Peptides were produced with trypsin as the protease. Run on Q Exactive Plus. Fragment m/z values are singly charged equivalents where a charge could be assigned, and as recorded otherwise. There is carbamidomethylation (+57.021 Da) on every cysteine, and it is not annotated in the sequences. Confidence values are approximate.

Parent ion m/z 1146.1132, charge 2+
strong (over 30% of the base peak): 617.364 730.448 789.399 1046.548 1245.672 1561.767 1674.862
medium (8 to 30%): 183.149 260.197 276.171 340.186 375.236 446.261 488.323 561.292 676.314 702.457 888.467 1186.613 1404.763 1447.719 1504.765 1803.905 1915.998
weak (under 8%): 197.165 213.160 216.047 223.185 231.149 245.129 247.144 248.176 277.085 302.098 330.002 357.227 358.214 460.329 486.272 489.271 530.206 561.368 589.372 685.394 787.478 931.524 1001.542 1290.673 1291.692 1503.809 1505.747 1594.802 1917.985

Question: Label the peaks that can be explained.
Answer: {"213.160": "int. VL", "245.129": "int. PF", "247.144": "int. FV", "248.176": "a2", "260.197": "y2", "276.171": "b2", "302.098": "int. DDA", "357.227": "b3-H2O", "358.214": "b3-NH3", "375.236": "b3", "446.261": "y4", "460.329": "a4", "488.323": "b4", "489.271": "int. FVLE", "561.292": "y5", "589.372": "a5", "617.364": "b5", "676.314": "y6", "685.394": "int. PFIVLD", "702.457": "a6", "730.448": "b6", "787.478": "b7", "789.399": "y7", "888.467": "y8", "931.524": "b9", "1001.542": "y9", "1046.548": "b10", "1245.672": "y11", "1290.673": "b12", "1447.719": "y13", "1504.765": "y14", "1561.767": "y15", "1674.862": "y16", "1803.905": "y17"}

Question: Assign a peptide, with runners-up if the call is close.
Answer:
1. KFVLELGGSDPFIVLDDADLK (prob. 0.99)

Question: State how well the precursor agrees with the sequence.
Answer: Since the calculated m/z is 1146.1121, the error works out to +1.0 ppm.

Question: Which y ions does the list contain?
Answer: y2, y4, y5, y6, y7, y8, y9, y11, y13, y14, y15, y16 and y17.

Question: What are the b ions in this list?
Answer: b2, b3, b4, b5, b6, b7, b9, b10 and b12.